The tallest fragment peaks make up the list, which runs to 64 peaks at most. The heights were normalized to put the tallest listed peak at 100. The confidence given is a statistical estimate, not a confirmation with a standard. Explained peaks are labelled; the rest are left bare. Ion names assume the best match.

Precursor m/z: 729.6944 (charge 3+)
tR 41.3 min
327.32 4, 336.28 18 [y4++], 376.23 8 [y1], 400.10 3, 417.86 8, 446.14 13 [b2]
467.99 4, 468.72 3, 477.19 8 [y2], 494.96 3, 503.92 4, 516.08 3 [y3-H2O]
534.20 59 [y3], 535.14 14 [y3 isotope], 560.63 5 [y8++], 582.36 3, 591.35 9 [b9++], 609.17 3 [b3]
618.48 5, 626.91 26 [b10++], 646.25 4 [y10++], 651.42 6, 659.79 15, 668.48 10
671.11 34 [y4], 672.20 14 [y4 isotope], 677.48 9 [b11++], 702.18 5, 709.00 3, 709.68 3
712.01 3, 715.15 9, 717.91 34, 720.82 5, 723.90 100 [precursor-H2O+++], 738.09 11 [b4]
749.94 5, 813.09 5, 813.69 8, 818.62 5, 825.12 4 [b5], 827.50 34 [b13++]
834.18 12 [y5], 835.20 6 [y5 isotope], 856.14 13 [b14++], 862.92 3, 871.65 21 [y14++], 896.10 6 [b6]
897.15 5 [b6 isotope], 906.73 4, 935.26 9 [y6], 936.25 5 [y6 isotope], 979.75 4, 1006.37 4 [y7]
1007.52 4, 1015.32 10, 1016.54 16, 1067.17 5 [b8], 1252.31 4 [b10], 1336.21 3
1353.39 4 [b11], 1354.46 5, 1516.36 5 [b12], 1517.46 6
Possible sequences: {"[TMT6plex]-TDYESAGNNATYHGTK[TMT6plex]": "very strong"}
Formula: C88[13C]8H145N23[15N]2O33
Precursor error: -1.5 ppm
Share of listed intensity explained: 70%
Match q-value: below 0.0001
Protein: Catenin delta-2 (Ctnnd2, O35927)
Species: Mus musculus
Neutral mass: 2186.061 Da

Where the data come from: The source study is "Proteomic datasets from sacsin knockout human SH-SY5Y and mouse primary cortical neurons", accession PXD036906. The sample material stems from Mus musculus. Enzyme: trypsin. Dissociation method: CID. Fragment tolerance: 0.5 m/z.